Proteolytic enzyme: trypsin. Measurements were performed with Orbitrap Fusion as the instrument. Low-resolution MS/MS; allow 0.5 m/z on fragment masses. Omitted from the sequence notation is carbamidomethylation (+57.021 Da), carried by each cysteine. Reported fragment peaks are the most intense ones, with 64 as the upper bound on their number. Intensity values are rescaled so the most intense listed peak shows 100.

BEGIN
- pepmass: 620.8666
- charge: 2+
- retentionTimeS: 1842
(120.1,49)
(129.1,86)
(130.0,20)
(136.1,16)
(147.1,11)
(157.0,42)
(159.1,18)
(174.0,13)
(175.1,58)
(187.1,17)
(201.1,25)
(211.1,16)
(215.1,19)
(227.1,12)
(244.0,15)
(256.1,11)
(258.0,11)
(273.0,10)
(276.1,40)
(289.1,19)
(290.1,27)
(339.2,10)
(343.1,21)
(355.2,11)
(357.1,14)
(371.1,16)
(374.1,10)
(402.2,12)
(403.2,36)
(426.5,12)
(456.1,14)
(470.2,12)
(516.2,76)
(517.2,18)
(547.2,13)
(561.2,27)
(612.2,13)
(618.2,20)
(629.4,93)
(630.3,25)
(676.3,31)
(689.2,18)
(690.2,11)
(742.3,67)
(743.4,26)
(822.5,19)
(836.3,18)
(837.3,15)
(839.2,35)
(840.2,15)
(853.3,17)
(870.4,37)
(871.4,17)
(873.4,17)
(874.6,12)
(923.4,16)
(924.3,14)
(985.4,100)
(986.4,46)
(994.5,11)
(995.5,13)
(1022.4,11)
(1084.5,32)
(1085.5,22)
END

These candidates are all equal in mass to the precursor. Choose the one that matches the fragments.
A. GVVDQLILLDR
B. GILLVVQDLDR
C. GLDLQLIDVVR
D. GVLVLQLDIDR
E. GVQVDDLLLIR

The answer is A.

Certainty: near certain
Ion assignments: 129.1 a2 | 157.0 b2 | 175.1 y1 | 256.1 b3 | 273.0 y2-NH3 | 290.1 y2 | 343.1 a4 | 371.1 b4 | 403.2 y3 | 516.2 y4 | 517.2 y4 isotope | 629.4 y5 | 630.3 y5 isotope | 742.3 y6 | 743.4 y6 isotope | 870.4 y7 | 871.4 y7 isotope | 985.4 y8 | 986.4 y8 isotope | 1084.5 y9 | 1085.5 y9 isotope